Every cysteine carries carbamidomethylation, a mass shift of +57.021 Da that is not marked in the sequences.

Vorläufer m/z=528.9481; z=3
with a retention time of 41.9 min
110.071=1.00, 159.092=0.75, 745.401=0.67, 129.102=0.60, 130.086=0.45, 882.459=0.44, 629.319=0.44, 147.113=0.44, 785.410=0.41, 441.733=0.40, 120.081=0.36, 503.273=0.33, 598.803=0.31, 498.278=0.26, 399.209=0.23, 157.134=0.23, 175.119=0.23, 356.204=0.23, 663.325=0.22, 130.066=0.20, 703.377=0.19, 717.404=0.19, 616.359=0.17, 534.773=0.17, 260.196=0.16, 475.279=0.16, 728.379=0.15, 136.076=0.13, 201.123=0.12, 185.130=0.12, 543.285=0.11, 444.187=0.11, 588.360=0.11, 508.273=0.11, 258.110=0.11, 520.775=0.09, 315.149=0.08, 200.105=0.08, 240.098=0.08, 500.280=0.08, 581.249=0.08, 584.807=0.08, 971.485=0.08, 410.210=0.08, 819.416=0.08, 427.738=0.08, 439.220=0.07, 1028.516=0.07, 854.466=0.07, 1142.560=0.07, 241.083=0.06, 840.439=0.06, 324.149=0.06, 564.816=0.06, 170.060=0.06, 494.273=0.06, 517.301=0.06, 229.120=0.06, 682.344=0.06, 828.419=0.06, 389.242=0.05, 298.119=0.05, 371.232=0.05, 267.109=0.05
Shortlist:
1. RAQFLEHWQELK: 0.99
Formula: C73H109N21O19
Precursor error: +1.0 ppm
Matched intensity: 69%
Backbone bonds with an ion: 9 of 11
From protein: Spectrin alpha chain, non-erythrocytic 1 (SPTAN1, G1T346)
Neutral mass: 1583.822 Da
Residues whose order the peaks leave open: R1-Q3
Marked peaks: H immonium 110.071, W immonium 159.092, b6 745.401, y1-H2O 129.102, y1-NH3 130.086, b7 882.459, y1 147.113, b7^2 441.733, F immonium 120.081, b4 503.273, b9^2 598.803, b3 356.204, b10^2 663.325, y5 703.377, a6 717.404, b5 616.359, b8^2 534.773, y2 260.196, a4 475.279, b6-NH3 728.379, internal WQE 444.187, a5 588.360, internal QE 258.110, internal WQ 315.149, internal AQ 200.105, internal QE-H2O 240.098, internal EHWQ 581.249, a7 854.466, y6 840.439, internal HW 324.149, y4 517.301, y3 389.242, y3-H2O 371.232, internal EH 267.109

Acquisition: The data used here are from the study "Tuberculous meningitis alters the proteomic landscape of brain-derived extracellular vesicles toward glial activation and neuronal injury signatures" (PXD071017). The sample material stems from Oryctolagus cuniculus. Conditions of this sample: material: brain-derived extracellular vesicles. The proteins were cleaved with trypsin. The mass spectrometer used for acquisition was Orbitrap Exploris 240.